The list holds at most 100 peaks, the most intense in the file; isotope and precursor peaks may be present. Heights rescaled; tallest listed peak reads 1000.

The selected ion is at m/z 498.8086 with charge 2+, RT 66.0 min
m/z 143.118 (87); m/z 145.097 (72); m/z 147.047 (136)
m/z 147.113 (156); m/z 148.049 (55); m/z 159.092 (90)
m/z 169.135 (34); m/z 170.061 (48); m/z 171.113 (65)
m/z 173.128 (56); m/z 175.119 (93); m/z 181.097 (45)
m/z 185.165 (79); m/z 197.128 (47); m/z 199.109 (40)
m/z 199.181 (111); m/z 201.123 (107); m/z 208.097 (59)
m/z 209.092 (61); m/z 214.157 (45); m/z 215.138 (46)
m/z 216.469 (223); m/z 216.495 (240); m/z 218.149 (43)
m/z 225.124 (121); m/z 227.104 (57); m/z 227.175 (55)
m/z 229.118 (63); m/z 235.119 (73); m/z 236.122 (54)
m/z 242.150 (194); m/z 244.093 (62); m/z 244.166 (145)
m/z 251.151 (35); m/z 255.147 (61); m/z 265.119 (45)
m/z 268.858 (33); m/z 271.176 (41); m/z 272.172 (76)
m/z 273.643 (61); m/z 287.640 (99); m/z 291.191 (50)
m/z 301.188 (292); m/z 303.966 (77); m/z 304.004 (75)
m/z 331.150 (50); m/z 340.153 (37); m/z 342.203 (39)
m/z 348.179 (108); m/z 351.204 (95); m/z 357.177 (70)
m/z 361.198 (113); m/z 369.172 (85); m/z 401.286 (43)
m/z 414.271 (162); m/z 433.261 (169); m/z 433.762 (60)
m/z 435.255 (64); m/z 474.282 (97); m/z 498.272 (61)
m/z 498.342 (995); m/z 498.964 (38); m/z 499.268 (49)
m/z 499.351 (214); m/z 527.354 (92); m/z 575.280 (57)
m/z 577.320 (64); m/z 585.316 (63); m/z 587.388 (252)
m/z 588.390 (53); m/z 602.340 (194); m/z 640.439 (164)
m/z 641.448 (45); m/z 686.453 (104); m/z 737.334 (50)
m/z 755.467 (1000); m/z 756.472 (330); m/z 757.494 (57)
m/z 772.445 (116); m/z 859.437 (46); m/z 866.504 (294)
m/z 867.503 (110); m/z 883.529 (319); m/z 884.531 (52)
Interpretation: LQDLLLGPK
Match confidence: firm
Error: +1.1 ppm
Explained intensity: 45%
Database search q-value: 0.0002
From protein: Integrator complex subunit 1 (INTS1, A0AAA9TV32)
Residues: 954-962
Organism: Bos taurus
Neutral mass: 995.603 Da
Order not fixed by the main ion series: none
Ion assignments:
755.467 → y7
756.472 → y7 M+1
883.529 → y8
866.504 → y8-NH3
301.188 → y3
242.150 → b2
433.261 → y8-H2O++
640.439 → y6
414.271 → y4
147.113 → y1
244.166 → y2
225.124 → b2-NH3
199.181 → int(LL-CO)
867.503 → y8-NH3 M+1
201.123 → int(DL-CO)
527.354 → y5
143.118 → int(LG-CO)
357.177 → b3
171.113 → int(LG)
229.118 → int(DL)
244.093 → int(QD)
433.762 → y8-H2O++ M+1
227.175 → int(LL)
884.531 → y8 M+1
214.157 → a2
641.448 → y6 M+1
342.203 → int(DLL)
340.153 → b3-NH3

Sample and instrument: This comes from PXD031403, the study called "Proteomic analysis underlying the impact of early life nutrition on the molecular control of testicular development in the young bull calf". Sampled organism(s): Bos taurus. Recorded for this sample: material: testes parenchyma. The protein sample was treated with trypsin for digestion. Acquisition details: instrument Q Exactive, fragmentation HCD.